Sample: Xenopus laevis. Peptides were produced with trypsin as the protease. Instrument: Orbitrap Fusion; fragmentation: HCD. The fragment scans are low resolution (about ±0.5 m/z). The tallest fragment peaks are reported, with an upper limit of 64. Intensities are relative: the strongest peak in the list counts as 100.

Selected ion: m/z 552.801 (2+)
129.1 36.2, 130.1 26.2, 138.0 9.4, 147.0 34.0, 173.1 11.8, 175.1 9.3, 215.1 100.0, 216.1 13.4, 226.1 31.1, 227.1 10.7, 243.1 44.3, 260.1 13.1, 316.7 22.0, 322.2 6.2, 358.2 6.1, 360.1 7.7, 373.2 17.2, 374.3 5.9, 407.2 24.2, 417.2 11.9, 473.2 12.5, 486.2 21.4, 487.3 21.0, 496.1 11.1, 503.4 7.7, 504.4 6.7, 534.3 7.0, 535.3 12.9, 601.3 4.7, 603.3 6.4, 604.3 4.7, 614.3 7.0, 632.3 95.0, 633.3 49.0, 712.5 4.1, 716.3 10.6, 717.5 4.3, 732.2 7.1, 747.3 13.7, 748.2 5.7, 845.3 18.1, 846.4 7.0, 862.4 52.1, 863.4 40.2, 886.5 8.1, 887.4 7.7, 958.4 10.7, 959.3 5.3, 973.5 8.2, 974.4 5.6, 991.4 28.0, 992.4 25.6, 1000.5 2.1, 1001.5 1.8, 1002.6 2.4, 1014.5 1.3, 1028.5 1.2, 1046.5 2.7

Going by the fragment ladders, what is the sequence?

From precursor m/z 552.801 and charge 2+, the neutral mass comes to 1103.587 Da.

y ions, from the C-terminus, starting at water plus a proton (19.018):
y1 147.0: +128.0 = K/Q
y2 260.1: +113.1 = L/I
y3 407.2: +147.1 = F
y4 535.3: +128.1 = K/Q
y5 632.3: +97.0 = P
y6 747.3: +115.0 = D
y7 862.4: +115.1 = D
y8 991.4: +129.0 = E
Final y -> MH+: 113.2 = L/I

b series read N-terminus first; origin at a proton (1.007):
b2 243.1: +242.1 = possibly E + L/I, or K/Q + N (order not shown)
b3 358.2: +115.1 = D
b4 473.2: +115.0 = D
b(n) 845.3: +372.1 = possibly W + W
b(n) 958.4: +113.1 = L/I
From the final b ion to the full peptide (MH+, water subtracted): 128.2 = K/Q

For the matched peptide, LEDDPKFLK, the calculated mass is 1103.586 Da. The steps do not tell L from I or K from Q, so the letters chosen there are not shown by the ladders.

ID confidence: almost certain, 99%
Ion assignments: 129.1 = y1-18 | 147.0 = y1 | 215.1 = a2 | 243.1 = b2 | 260.1 = y2 | 316.7 = y5^2+ | 358.2 = b3 | 407.2 = y3 | 473.2 = b4 | 496.1 = y8^2+ | 535.3 = y4 | 614.3 = y5-18 | 632.3 = y5 | 633.3 = y5 isotope | 747.3 = y6 | 748.2 = y6 isotope | 845.3 = b7 | 846.4 = b7 isotope | 862.4 = y7 | 958.4 = b8 | 959.3 = b8 isotope | 973.5 = y8-18 | 991.4 = y8